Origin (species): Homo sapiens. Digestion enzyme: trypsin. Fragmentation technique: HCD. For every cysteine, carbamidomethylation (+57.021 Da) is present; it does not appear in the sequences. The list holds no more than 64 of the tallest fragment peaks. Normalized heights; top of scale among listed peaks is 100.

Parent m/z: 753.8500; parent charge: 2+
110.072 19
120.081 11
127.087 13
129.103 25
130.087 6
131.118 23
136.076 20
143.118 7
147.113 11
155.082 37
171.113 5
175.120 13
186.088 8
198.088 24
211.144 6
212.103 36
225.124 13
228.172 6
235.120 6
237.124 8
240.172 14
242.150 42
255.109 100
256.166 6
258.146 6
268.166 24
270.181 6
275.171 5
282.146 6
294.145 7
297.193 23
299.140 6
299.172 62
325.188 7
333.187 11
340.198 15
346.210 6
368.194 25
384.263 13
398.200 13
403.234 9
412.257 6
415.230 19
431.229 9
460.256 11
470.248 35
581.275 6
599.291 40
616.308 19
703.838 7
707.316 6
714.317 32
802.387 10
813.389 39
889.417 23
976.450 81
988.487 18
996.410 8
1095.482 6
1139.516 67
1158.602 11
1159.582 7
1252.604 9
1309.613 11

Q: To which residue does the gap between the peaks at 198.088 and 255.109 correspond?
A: Spacing 57.021 -> glycine (G), residue mass 57.021.

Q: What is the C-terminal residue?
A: R, that is, arginine.

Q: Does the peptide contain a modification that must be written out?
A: Yes. On the peptide: carbamylation on the N-terminus.

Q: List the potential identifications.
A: (carb)-GPGLYYVDEHGTR
Confidence in the match: 0.99
Not ruled out: -

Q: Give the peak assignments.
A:
175.120	y1
333.187	y3
470.248	y4
599.291	y5
714.317	y6
813.389	y7
976.450	y8
1139.516	y9
1252.604	y10
1309.613	y11
703.838	y12(2+)
198.088	b2
255.109	b3
368.194	b4
581.275	y5-18
340.198	a4
127.087	internal PG-28
143.118	internal GL-28
155.082	internal PG
171.113	internal GL
268.166	internal PGL
431.229	internal PGLY
110.072	immonium H
136.076	immonium Y

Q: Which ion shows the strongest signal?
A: m/z 255.109 is assigned as b3, that is, the first 3 residues (GPG), charge 1+.

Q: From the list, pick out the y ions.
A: y1, y3, y4, y5, y6, y7, y8, y9, y10, y11 and y12.

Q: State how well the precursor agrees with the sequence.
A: The theoretical m/z is 753.8522, which gives an error of -3.0 ppm.

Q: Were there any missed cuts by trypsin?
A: None were missed.